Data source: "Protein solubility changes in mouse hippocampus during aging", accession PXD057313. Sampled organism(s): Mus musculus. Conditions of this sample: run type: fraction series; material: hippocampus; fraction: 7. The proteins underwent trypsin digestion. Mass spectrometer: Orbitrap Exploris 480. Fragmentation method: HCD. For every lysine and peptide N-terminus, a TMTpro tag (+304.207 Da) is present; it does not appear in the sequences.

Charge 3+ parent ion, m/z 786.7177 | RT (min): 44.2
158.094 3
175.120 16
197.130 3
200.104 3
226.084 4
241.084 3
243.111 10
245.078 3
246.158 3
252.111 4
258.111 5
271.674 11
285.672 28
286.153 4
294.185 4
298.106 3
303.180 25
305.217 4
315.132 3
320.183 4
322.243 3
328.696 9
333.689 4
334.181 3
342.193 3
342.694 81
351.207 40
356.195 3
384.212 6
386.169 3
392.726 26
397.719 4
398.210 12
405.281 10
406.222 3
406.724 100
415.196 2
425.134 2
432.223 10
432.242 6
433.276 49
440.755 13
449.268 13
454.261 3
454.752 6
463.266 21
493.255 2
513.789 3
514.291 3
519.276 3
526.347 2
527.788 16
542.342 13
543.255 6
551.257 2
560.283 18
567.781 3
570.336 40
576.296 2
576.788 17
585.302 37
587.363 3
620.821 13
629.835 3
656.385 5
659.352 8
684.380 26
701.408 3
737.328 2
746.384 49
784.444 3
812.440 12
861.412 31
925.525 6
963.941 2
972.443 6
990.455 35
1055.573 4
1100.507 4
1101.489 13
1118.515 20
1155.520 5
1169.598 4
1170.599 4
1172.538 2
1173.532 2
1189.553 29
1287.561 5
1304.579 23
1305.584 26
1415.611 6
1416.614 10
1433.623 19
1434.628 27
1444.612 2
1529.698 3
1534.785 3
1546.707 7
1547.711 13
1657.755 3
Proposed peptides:
#1 QHNQLEDAQEDSVQEGAR, probability 99%
Mods: only the fixed ones | Monoisotopic mass: 2357.1168 Da | Precursor error: +6.1 ppm | Share of listed intensity explained: 82% | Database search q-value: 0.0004 | Protein's organism: Mus musculus | Stretches of unproven order: none
Peak assignments:
y1-NH3: 158.094
y1: 175.120
int AQ: 200.104
int NQ: 243.111
int ED: 245.078
y2: 246.158
int HN: 252.111
int QE: 258.111
b2++: 285.672
y3-NH3: 286.153
y3: 303.180
cleaved tag: 305.217
int DAQ: 315.132
b3-H2O++: 333.689
b3-NH3++: 334.181
b3++: 342.694
int NQL: 356.195
int QEGA: 386.169
b4-H2O++: 397.719
b4-NH3++: 398.210
a1: 405.281
b4++: 406.724
y4-NH3: 415.196
y4: 432.223
b1: 433.276
b5-H2O++: 454.261
b5-NH3++: 454.752
b5++: 463.266
int HNQL: 493.255
b6-NH3++: 519.276
b6++: 527.788
a2: 542.342
y5-NH3: 543.255
y5: 560.283
b2: 570.336
b7-H2O++: 576.296
b7-NH3++: 576.788
b7++: 585.302
b8++: 620.821
a3: 656.385
y6: 659.352
b3: 684.380
y7: 746.384
a4: 784.444
b4: 812.440
y8: 861.412
b5: 925.525
y9-H2O: 972.443
y9: 990.455
y10-H2O: 1100.507
y10-NH3: 1101.489
y10: 1118.515
b7: 1169.598
b7 13C: 1170.599
y11: 1189.553
y12-NH3: 1287.561
y12: 1304.579
y12 13C: 1305.584
y13-H2O: 1415.611
y13-H2O 13C: 1416.614
y13: 1433.623
y13 13C: 1434.628
y14: 1546.707
y15-NH3: 1657.755